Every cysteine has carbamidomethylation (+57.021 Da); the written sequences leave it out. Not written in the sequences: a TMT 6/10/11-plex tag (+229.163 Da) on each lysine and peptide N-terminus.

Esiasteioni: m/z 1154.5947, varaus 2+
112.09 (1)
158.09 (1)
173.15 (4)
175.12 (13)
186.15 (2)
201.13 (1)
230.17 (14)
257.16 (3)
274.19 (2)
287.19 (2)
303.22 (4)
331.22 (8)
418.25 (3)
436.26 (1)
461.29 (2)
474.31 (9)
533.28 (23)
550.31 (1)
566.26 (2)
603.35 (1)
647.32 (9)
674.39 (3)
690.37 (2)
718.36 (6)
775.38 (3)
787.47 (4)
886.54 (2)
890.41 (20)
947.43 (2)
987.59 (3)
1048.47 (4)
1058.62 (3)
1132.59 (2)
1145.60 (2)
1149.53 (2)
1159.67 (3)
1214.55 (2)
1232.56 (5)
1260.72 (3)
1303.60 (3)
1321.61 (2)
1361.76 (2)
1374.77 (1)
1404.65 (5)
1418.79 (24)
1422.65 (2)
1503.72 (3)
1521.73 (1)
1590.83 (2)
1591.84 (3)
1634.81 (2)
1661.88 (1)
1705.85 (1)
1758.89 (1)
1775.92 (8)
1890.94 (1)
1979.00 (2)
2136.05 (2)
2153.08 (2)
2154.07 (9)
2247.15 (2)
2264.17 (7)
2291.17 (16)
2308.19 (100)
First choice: TSDNAGDGTTTATVLAQ(deam)SIVR
Posterior probability: 99%
Other possibilities: none close
Modified residues: deamidation on Q17; Calculated monoisotopic mass: 2307.1757 Da; Mass error: -0.4 ppm; Matched intensity: 85%; Bonds covered: 19 of 20; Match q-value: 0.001; Protein's organism: Cupriavidus necator; Order not fixed by the main ion series: S18-I19
Explained peaks: 112.09 [imm R-NH3], 158.09 [y1-NH3], 175.12 [y1], 201.13 [int(TV)], 230.17 [tag ion], 257.16 [y2-NH3], 274.19 [y2], 303.22 [a1], 331.22 [b1], 418.25 [b2], 474.31 [y4], 533.28 [b3], 603.35 [y5], 647.32 [b4], 674.39 [y6], 690.37 [a5], 718.36 [b5], 775.38 [b6], 787.47 [y7], 886.54 [y8], 890.41 [b7], 947.43 [b8], 987.59 [y9], 1048.47 [b9], 1058.62 [y10], 1145.60 [p-H2O²⁺], 1149.53 [b10], 1159.67 [y11], 1232.56 [b11-H2O], 1260.72 [y12], 1303.60 [b12-H2O], 1321.61 [b12], 1361.76 [y13], 1404.65 [b13-H2O], 1418.79 [y14], 1422.65 [b13], 1503.72 [b14-H2O], 1521.73 [b14], 1590.83 [y16], 1591.84 [y16 isotope], 1634.81 [b15], 1661.88 [y17], 1705.85 [b16], 1758.89 [y18-NH3], 1775.92 [y18], 1890.94 [y19], 2308.19 [p]

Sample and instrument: Source species: Cupriavidus necator H16. Sample details: strain: H16; material: cells. Cleavage enzyme: trypsin. The instrument in this experiment was Q Exactive. Where isotope peaks gave a fragment's charge, it was converted to its singly charged m/z.